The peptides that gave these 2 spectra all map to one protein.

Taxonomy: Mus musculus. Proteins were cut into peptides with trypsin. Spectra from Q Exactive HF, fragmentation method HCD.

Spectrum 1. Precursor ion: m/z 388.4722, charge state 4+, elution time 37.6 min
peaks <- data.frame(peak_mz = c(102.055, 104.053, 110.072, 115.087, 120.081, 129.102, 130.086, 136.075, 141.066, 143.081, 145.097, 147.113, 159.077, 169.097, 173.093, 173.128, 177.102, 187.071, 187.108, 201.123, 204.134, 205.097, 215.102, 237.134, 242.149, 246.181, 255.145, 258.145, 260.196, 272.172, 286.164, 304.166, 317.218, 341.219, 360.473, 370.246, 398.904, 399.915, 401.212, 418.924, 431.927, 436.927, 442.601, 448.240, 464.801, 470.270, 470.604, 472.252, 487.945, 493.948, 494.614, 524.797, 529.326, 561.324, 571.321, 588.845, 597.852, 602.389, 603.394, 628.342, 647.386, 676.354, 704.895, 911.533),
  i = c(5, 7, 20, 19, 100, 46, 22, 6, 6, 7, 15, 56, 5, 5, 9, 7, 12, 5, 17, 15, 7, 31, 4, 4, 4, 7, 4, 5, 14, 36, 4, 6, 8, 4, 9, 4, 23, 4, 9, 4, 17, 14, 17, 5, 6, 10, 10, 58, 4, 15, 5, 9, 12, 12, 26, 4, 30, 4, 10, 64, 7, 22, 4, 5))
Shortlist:
1. AADVHEVRKVLGEK (99%)
Annotated peaks: 102.055 [E immonium] | 110.072 [H immonium] | 115.087 [a2+] | 129.102 [y1-H2O+] | 130.086 [y1-NH3+] | 143.081 [b2+] | 147.113 [y1+] | 258.145 [y2-H2O+] | 398.904 [y10+++] | 431.927 [y11+++] | 464.801 [y8++] | 470.270 [y12+++] | 470.604 [y12+++ isotope] | 493.948 [y13+++] | 529.326 [y9++] | 588.845 [y10-H2O++] | 597.852 [y10++] | 647.386 [y11++] | 704.895 [y12++]

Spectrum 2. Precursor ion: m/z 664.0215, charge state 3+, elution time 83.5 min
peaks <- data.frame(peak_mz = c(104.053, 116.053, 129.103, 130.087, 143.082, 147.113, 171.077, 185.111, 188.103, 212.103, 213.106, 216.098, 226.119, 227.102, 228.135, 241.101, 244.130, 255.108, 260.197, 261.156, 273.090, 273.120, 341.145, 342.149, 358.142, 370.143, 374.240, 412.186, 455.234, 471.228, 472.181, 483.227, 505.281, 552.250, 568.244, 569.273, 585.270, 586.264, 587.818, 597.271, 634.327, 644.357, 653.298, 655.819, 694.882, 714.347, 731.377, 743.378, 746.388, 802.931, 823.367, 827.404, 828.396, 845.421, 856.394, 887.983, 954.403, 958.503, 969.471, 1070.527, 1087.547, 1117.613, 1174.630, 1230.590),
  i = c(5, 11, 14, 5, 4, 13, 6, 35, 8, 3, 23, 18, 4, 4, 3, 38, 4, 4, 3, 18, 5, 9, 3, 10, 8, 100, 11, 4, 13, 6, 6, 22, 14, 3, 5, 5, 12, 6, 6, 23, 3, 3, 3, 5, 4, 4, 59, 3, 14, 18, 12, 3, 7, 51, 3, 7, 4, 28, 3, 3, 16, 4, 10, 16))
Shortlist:
1. NTGIICTIGPASRSVEMLK (99%)
Annotated peaks: 104.053 [M immonium] | 129.103 [y1-H2O+] | 130.087 [y1-NH3+] | 147.113 [y1+] | 188.103 [a2+] | 216.098 [b2+] | 255.108 [b3-H2O+] | 260.197 [y2+] | 273.120 [b3+] | 585.270 [b6-NH3+] | 587.818 [y11++] | 634.327 [b13-NH3++] | 644.357 [y12++] | 694.882 [y13++] | 746.388 [y14++] | 802.931 [y15++] | 887.983 [y17++] | 1117.613 [y10+] | 1174.630 [y11+]

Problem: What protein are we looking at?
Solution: Pyruvate kinase PKM (Pkm, P52480).

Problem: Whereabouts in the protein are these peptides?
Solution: NTGIICTIGPASRSVEMLK (44-62), AADVHEVRKVLGEK (248-261).

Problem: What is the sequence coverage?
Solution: covered=33; length=531 residues; coverage=6%